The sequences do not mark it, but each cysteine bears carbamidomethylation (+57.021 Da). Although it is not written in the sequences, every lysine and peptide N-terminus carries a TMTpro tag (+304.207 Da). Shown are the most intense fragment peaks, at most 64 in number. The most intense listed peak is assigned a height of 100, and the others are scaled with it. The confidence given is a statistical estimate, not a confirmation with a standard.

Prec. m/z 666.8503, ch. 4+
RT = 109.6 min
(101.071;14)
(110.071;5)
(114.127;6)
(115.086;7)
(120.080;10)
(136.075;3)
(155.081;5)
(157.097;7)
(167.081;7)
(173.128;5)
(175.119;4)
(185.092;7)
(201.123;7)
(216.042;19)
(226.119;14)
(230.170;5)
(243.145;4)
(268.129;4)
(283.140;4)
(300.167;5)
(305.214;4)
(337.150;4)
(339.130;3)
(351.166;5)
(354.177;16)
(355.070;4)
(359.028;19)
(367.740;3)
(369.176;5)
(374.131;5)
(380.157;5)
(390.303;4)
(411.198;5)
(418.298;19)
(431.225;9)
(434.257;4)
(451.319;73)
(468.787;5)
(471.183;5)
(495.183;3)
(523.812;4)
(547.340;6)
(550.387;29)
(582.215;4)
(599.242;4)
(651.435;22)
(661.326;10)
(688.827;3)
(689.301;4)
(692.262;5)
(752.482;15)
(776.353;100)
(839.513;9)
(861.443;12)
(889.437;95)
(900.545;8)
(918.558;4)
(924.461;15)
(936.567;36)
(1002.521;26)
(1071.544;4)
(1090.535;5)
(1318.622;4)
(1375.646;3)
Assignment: IY(ph)DILSDNGPQQPSTTVK 99%
Modifications: phosphorylation on Y2 | Formula: C102[13C]14H189N24[15N]4O40P | Monoisotopic mass: 2663.3705 Da | Intensity explained: 78% | Bond coverage: 13 of 17 | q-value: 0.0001 | Protein: Erbin (ERBIN, Q96RT1) | Residues: 883-900 | Observed mass: 2663.372 Da | Residues the ladder does not order: S6-N8, P10-Q12
Ions assigned: immonium Q 101.071, immonium Y 136.075, GP internal 155.081, PS-CO internal 157.097, PS-H2O internal 167.081, LS-CO internal 173.128, PS internal 185.092, LS internal 201.123, immonium Y(ph) 216.042, PQ internal 226.119, GPQ internal 283.140, cleaved tag 305.214, PQQ internal 354.177, y4-H2O^2+ 367.740, SDNG internal 374.131, a1 390.303, GPQQ internal 411.198, b1 418.298, y1 451.319, y6^2+ 468.787, y7-H2O^2+ 523.812, y2 550.387, y3 651.435, b2 661.326, y4 752.482, b3 776.353, y5 839.513, a4 861.443, b4 889.437, y6-H2O 918.558, y6 936.567, b5 1002.521, b6-H2O 1071.544, b8 1318.622, b9 1375.646

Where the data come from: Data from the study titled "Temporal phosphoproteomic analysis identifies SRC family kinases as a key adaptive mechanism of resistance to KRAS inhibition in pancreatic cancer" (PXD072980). Taxon: Homo sapiens. Conditions of this sample: strain: Panc 04.03; material: pancreatic cancer cells. enzyme=trypsin. Precursors were fragmented using HCD; instrument: Orbitrap Exploris 480.